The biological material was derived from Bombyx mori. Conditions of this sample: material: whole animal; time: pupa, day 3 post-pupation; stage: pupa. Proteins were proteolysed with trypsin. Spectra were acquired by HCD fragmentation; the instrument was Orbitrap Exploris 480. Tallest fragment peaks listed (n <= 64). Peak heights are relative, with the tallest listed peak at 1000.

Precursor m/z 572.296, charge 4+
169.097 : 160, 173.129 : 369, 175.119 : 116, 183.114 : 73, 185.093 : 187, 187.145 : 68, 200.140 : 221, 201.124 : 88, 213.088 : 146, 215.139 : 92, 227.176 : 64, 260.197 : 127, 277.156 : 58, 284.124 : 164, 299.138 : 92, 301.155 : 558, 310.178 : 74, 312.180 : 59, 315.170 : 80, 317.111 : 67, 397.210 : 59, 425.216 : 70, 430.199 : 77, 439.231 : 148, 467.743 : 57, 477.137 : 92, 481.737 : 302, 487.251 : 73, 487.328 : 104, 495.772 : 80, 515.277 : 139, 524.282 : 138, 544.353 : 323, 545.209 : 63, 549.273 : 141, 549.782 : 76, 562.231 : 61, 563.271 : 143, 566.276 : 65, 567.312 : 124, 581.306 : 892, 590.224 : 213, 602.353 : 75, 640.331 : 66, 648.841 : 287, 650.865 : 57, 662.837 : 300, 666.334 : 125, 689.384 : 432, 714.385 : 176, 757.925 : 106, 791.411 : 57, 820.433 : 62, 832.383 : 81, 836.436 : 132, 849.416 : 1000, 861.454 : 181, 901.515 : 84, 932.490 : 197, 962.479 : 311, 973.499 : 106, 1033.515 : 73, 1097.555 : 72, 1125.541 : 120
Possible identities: {"KAPALDSHGIGNYLC(cam)SDNLLK": "confident"}
PTMs: carbamidomethylation on C15
Formula: C99H160N28O32S
Cleavages seen: 13 of 20
From protein: beta-glucosidase (692627, Q86D78)
Residues: 199-219
Taxon: Bombyx mori
Observed mass: 2285.155 Da
Order not shown by the fragments: K1-A2, P3-H8, L20-K21
Peak annotations: {"internal AP": 169.10, "b2-NH3": 183.11, "y3^2": 187.15, "b2": 200.14, "internal LL": 227.18, "y2": 260.20, "internal YL": 277.16, "internal SDN": 317.11, "internal PALD": 397.21, "y7^2": 425.22, "b9^2": 439.23, "y4": 487.33, "b10^2": 495.77, "b11-H2O^2": 515.28, "b11^2": 524.28, "b12^2": 581.31, "y5": 602.35, "b13^2": 662.84, "y6": 689.38, "b8": 820.43, "y7-NH3": 832.38, "y7": 849.42}
Probably mixed in: DPAFYQLYK [z=2] - b2 213.09, b3 284.12, y2 310.18, y5 714.39, y6 861.45, y7 932.49